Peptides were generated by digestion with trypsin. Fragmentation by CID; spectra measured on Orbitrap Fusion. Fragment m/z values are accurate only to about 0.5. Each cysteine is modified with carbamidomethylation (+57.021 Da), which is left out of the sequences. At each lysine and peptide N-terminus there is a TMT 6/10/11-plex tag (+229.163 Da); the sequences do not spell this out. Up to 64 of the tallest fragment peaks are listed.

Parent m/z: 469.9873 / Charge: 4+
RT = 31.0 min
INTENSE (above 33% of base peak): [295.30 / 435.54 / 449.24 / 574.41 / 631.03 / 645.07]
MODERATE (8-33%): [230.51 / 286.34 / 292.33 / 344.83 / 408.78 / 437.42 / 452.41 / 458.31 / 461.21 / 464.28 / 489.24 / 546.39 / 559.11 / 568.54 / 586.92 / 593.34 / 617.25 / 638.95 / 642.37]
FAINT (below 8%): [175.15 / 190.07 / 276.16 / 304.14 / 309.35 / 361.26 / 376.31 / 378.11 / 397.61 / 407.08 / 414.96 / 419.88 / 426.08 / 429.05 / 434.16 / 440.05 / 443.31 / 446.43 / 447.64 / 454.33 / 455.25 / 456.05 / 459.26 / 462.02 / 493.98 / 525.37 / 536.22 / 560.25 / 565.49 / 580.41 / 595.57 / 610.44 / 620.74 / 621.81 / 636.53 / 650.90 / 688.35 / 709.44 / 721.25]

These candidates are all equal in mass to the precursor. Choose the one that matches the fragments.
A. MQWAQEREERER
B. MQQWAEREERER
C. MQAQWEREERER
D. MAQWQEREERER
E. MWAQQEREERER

Option C, MQAQWEREERER. Matching b and y ions: 14 for A, 15 for B, 18 for C, 15 for D and 13 for E.

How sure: almost certain
Assigned peaks:
* 175.15 = y1
* 304.14 = y2
* 295.30 = y4^2
* 292.33 = y6^3
* 361.26 = b1
* 489.24 = b2
* 688.35 = b4
* 344.83 = b4^2
* 645.07 = b8^2
* 568.54 = b11^3
* 461.21 = a2